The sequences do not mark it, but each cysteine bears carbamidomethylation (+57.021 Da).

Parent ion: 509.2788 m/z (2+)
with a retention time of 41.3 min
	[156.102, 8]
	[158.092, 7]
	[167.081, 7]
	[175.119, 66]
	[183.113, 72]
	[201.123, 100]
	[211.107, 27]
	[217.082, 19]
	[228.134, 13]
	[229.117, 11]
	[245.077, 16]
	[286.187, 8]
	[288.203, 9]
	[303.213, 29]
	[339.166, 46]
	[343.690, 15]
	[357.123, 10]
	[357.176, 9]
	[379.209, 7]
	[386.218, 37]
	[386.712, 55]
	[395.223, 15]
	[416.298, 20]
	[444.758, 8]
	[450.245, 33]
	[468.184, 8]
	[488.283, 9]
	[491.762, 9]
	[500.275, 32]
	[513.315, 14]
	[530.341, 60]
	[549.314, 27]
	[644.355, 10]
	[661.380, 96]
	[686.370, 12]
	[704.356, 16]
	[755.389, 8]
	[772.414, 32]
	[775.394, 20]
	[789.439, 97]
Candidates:
* EVQMNIKR	0.99
PTMs: none | Calculated monoisotopic mass: 1016.5437 Da | Precursor error: -0.6 ppm | Cleavages seen: 7 of 7 | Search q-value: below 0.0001 | From protein: Small ribosomal subunit protein uS13 (rpsM, Q5LW34) | Residues: 73-80 | Species: Ruegeria pomeroyi | Neutral mass: 1016.543 Da | Order not shown by the fragments: none
Interpreted peaks: a2 201.123; y6 789.439; y5 661.380; y1 175.119; y4 530.341; y6-NH3++ 386.712; b3-H2O 339.166; y6-NH3 772.414; precursor-H2O++ 500.275; y2 303.213; b2-H2O 211.107; y3 416.298; y6++ 395.223; y4-NH3 513.315; int VQ 228.134; b2 229.117; y5-NH3 644.355; b3 357.176; y2-NH3 286.187; y7++ 444.758; y1-NH3 158.092

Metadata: Species listed for the study: Alteromonas macleodii and Ruegeria pomeroyi DSS-3. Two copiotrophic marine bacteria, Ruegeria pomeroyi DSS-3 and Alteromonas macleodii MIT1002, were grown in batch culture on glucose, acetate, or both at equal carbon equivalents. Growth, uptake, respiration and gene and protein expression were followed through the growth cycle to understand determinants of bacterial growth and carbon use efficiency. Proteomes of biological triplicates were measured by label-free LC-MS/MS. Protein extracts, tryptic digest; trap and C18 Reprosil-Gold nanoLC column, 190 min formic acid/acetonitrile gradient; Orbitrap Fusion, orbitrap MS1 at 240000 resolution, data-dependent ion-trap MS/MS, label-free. Experimental condition: strain: DSS-3; material: cells; medium: acetate. Enzyme used for proteolysis: trypsin. Which instrument? Orbitrap Fusion.